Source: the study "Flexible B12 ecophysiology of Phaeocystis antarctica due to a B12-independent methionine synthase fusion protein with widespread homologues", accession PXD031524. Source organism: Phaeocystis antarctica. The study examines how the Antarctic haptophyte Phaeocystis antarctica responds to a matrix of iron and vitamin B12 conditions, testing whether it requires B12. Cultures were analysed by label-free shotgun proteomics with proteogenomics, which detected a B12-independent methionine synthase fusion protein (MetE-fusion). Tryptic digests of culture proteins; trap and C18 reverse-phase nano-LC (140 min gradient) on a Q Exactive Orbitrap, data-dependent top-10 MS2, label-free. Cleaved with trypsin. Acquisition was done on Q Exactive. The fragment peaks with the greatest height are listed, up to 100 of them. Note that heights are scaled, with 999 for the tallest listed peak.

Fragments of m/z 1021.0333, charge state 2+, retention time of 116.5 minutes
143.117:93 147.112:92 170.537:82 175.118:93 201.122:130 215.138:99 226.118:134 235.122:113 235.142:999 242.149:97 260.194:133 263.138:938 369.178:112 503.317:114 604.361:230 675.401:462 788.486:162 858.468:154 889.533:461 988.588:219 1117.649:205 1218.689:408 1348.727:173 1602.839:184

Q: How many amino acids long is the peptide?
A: Peptide length = 20 residues.

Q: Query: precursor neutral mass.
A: Take the m/z, subtract 1.00728, multiply what remains by 2, and you get 2040.052 Da.

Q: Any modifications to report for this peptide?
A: Yes, this peptide has oxidation on M7.

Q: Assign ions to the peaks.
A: y1 at 147.112, internal VT at 201.122, internal TL at 215.138, a2 at 235.142, y2 at 260.194, b2 at 263.138, y5 at 503.317, y6 at 604.361, y7 at 675.401, y8 at 788.486, y9 at 889.533, y10 at 988.588, y11 at 1117.649, y12 at 1218.689

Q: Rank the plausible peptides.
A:
- YVIGGGM(ox)ETEVTLATSGVLK [secure]

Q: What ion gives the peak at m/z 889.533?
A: It is y9 at m/z 889.533: the last 9 residues (TLATSGVLK), charge 1+.

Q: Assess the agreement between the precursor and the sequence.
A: Against the calculated m/z of 1021.0297, the error is +3.5 ppm.